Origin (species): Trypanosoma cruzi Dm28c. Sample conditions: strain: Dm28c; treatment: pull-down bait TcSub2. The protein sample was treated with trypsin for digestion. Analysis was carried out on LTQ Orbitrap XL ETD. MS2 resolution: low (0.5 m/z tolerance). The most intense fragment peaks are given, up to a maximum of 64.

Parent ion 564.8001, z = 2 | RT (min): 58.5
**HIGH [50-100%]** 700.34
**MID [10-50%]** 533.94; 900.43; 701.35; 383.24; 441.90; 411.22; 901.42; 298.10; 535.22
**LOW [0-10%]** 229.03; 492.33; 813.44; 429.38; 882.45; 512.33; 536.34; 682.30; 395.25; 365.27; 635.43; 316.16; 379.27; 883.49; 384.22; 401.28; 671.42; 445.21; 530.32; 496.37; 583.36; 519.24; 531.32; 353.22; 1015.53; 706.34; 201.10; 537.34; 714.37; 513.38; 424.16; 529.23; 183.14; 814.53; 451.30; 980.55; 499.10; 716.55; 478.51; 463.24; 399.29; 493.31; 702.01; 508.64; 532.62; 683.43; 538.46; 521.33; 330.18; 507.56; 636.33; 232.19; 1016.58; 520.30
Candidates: {"LDSIFGTFTK": "almost certain"}
Modified residues: none; Monoisotopic mass: 1127.5863 Da; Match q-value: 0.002; Protein: 60S ribosomal protein L4 (TCDM_04279, V5BH60); Residues: 317-326; Organism: Trypanosoma cruzi; Observed mass: 1127.586 Da
Assigned peaks:
| m/z | ion |
|---|---|
| 395.25 | y3 |
| 496.37 | y4 |
| 700.34 | y6 |
| 813.44 | y7 |
| 900.43 | y8 |
| 1015.53 | y9 |
| 229.03 | b2 |
| 316.16 | b3 |
| 429.38 | b4 |
| 535.22 | y5-H2O |
| 682.30 | y6-H2O |
| 882.45 | y8-H2O |
| 441.90 | y8-H2O²⁺ |
| 298.10 | b3-H2O |
| 411.22 | b4-H2O |
| 201.10 | a2 |
| 401.28 | a4 |
| 706.34 | a7 |
| 701.35 | y6 isotope |
| 814.53 | y7 isotope |
| 901.42 | y8 isotope |
| 1016.58 | y9 isotope |